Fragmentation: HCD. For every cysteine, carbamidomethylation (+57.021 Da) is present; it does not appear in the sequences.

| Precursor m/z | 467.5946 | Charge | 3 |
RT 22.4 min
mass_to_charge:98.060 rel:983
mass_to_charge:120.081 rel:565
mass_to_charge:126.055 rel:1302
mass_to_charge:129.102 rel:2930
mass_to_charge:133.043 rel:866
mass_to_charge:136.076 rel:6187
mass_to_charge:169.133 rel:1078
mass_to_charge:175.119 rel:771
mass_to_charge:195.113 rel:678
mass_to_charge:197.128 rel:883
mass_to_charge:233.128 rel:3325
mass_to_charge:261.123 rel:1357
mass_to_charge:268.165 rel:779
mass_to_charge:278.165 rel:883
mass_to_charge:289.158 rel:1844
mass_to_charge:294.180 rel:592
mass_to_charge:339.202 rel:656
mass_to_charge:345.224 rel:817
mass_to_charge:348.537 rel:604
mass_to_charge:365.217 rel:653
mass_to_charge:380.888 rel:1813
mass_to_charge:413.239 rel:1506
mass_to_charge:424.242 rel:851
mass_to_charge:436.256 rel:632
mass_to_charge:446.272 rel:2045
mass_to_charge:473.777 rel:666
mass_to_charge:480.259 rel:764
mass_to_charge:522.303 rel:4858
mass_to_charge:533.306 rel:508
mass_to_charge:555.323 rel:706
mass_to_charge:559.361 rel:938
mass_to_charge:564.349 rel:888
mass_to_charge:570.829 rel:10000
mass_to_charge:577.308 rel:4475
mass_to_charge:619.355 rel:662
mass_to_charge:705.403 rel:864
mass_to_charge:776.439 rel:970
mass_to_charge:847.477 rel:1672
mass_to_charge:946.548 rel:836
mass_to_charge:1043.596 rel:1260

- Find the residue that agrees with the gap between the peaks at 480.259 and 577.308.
  Gap: 97.049 | Match: proline (P) | Residue mass: 97.053

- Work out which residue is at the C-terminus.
  Arginine, symbol R.

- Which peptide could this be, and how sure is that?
  YPPPVAAKPTFGR
ID confidence: 0.99

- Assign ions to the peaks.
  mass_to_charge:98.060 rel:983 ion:none
mass_to_charge:120.081 rel:565 ion:immonium F
mass_to_charge:126.055 rel:1302 ion:none
mass_to_charge:129.102 rel:2930 ion:none
mass_to_charge:133.043 rel:866 ion:none
mass_to_charge:136.076 rel:6187 ion:immonium Y
mass_to_charge:169.133 rel:1078 ion:int(PV-CO)
mass_to_charge:175.119 rel:771 ion:y1
mass_to_charge:195.113 rel:678 ion:int(PP)
mass_to_charge:197.128 rel:883 ion:int(PV)
mass_to_charge:233.128 rel:3325 ion:a2
mass_to_charge:261.123 rel:1357 ion:b2
mass_to_charge:268.165 rel:779 ion:int(PVA)
mass_to_charge:278.165 rel:883 ion:none
mass_to_charge:289.158 rel:1844 ion:y5^2
mass_to_charge:294.180 rel:592 ion:int(PPV)
mass_to_charge:339.202 rel:656 ion:int(PVAA)
mass_to_charge:345.224 rel:817 ion:none
mass_to_charge:348.537 rel:604 ion:y10^3
mass_to_charge:365.217 rel:653 ion:int(PPVA)
mass_to_charge:380.888 rel:1813 ion:y11^3
mass_to_charge:413.239 rel:1506 ion:y12^3
mass_to_charge:424.242 rel:851 ion:y8^2
mass_to_charge:436.256 rel:632 ion:int(PPVAA)
mass_to_charge:446.272 rel:2045 ion:none
mass_to_charge:473.777 rel:666 ion:y9^2
mass_to_charge:480.259 rel:764 ion:y4
mass_to_charge:522.303 rel:4858 ion:y10^2
mass_to_charge:533.306 rel:508 ion:int(PPPVAA)
mass_to_charge:555.323 rel:706 ion:none
mass_to_charge:559.361 rel:938 ion:none
mass_to_charge:564.349 rel:888 ion:int(PPVAAK)
mass_to_charge:570.829 rel:10000 ion:y11^2
mass_to_charge:577.308 rel:4475 ion:y5
mass_to_charge:619.355 rel:662 ion:y12^2
mass_to_charge:705.403 rel:864 ion:y6
mass_to_charge:776.439 rel:970 ion:y7
mass_to_charge:847.477 rel:1672 ion:y8
mass_to_charge:946.548 rel:836 ion:y9
mass_to_charge:1043.596 rel:1260 ion:y10